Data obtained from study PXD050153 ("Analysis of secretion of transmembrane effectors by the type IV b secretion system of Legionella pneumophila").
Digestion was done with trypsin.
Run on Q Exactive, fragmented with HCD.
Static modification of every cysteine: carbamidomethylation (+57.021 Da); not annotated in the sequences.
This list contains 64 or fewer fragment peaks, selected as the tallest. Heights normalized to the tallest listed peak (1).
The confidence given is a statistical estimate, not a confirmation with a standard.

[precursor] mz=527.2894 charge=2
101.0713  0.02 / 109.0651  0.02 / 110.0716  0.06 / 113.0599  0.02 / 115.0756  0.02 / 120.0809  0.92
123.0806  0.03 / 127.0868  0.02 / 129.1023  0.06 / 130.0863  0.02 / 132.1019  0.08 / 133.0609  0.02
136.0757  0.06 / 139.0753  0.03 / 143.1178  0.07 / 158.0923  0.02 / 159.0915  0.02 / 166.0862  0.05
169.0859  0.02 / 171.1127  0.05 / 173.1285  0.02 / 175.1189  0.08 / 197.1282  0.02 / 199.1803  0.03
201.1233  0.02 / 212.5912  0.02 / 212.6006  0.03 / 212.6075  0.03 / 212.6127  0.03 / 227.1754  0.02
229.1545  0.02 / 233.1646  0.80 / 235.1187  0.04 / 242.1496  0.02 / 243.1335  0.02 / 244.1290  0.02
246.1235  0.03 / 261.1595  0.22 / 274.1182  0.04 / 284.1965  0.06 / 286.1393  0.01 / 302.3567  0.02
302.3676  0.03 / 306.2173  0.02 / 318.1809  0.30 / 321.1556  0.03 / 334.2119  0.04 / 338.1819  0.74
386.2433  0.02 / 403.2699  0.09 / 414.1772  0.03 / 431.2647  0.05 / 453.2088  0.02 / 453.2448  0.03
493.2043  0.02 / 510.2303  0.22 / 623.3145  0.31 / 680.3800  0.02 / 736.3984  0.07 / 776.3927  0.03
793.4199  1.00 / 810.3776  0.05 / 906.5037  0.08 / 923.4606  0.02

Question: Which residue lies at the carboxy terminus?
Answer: It is arginine (R).

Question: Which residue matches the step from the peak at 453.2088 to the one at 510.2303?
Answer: Delta = 57.0215; match: glycine (G) (residue mass 57.0215).

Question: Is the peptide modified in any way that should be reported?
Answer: No, none to report.

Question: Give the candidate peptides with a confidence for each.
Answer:
1. FLGLIGDYR - 99%

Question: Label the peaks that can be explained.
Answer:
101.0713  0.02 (?) / 109.0651  0.02 (?) / 110.0716  0.06 (?) / 113.0599  0.02 (?) / 115.0756  0.02 (?) / 120.0809  0.92 (immonium F)
123.0806  0.03 (?) / 127.0868  0.02 (?) / 129.1023  0.06 (?) / 130.0863  0.02 (?) / 132.1019  0.08 (?) / 133.0609  0.02 (?)
136.0757  0.06 (immonium Y) / 139.0753  0.03 (?) / 143.1178  0.07 (internal-LG-CO) / 158.0923  0.02 (y(1)-NH3) / 159.0915  0.02 (?) / 166.0862  0.05 (?)
169.0859  0.02 (?) / 171.1127  0.05 (internal-LG) / 173.1285  0.02 (?) / 175.1189  0.08 (y(1)) / 197.1282  0.02 (?) / 199.1803  0.03 (internal-LI-CO)
201.1233  0.02 (?) / 212.5912  0.02 (?) / 212.6006  0.03 (?) / 212.6075  0.03 (?) / 212.6127  0.03 (?) / 227.1754  0.02 (internal-LI)
229.1545  0.02 (?) / 233.1646  0.80 (a(2)) / 235.1187  0.04 (?) / 242.1496  0.02 (?) / 243.1335  0.02 (?) / 244.1290  0.02 (?)
246.1235  0.03 (?) / 261.1595  0.22 (b(2)) / 274.1182  0.04 (?) / 284.1965  0.06 (internal-LGL) / 286.1393  0.01 (internal-IGD) / 302.3567  0.02 (?)
302.3676  0.03 (?) / 306.2173  0.02 (?) / 318.1809  0.30 (b(3)) / 321.1556  0.03 (y(2)-NH3) / 334.2119  0.04 (?) / 338.1819  0.74 (y(2))
386.2433  0.02 (?) / 403.2699  0.09 (a(4)) / 414.1772  0.03 (?) / 431.2647  0.05 (b(4)) / 453.2088  0.02 (y(3)) / 453.2448  0.03 (?)
493.2043  0.02 (y(4)-NH3) / 510.2303  0.22 (y(4)) / 623.3145  0.31 (y(5)) / 680.3800  0.02 (?) / 736.3984  0.07 (y(6)) / 776.3927  0.03 (y(7)-NH3)
793.4199  1.00 (y(7)) / 810.3776  0.05 (?) / 906.5037  0.08 (y(8)) / 923.4606  0.02 (?)

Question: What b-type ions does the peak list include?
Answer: b2, b3 and b4.

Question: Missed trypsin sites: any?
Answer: No missed cleavages.

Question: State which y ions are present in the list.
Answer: y1, y2, y3, y4, y5, y6, y7 and y8.

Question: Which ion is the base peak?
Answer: m/z 793.4199, ion y(7), the last 7 residues (GLIGDYR), charge 1+.